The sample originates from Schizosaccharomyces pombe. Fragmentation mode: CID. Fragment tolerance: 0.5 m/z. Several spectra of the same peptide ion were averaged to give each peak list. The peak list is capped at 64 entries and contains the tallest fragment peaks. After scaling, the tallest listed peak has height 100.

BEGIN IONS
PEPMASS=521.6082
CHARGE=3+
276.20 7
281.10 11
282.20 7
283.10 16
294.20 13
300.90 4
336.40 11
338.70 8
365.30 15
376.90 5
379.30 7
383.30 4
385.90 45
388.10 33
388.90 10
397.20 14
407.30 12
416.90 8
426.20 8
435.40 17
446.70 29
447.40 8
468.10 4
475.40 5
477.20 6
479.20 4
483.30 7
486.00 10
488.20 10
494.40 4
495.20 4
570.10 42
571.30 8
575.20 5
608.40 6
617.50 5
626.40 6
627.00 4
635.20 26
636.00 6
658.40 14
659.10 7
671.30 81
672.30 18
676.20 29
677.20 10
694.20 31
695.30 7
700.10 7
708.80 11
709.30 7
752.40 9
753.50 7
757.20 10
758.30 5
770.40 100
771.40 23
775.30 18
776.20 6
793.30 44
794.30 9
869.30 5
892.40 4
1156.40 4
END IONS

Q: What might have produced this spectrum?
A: FQETSTVVTYLFK
Estimated probability: 0.99

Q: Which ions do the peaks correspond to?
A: {"y2": 294.20, "y5++": 336.40, "b6-H2O++": 338.70, "y6++": 385.90, "b7-H2O++ or b3-NH3": 388.10, "b7++": 397.20, "y3": 407.30, "y7-H2O++": 426.20, "y7++": 435.40, "b8++": 446.70, "y8++": 486.00, "b4-H2O or b9-H2O++": 488.20, "y4 or b10-H2O++": 570.10, "b5-H2O": 575.20, "b11-H2O++": 626.40, "b11++ or y11-H2O++": 635.20, "y5": 671.30, "y5 13C": 672.30, "b6-H2O": 676.20, "b6-H2O 13C": 677.20, "b6": 694.20, "b6 13C": 695.30, "b12++ or y12++": 708.80, "y6-H2O": 752.40, "y6": 770.40, "y6 13C": 771.40, "b7-H2O": 775.30, "b7-H2O 13C": 776.20, "b7": 793.30, "b7 13C": 794.30, "y7": 869.30, "b8": 892.40, "b10": 1156.40}

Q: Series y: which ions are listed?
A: y2, y3, y5, y6, y7 and y8.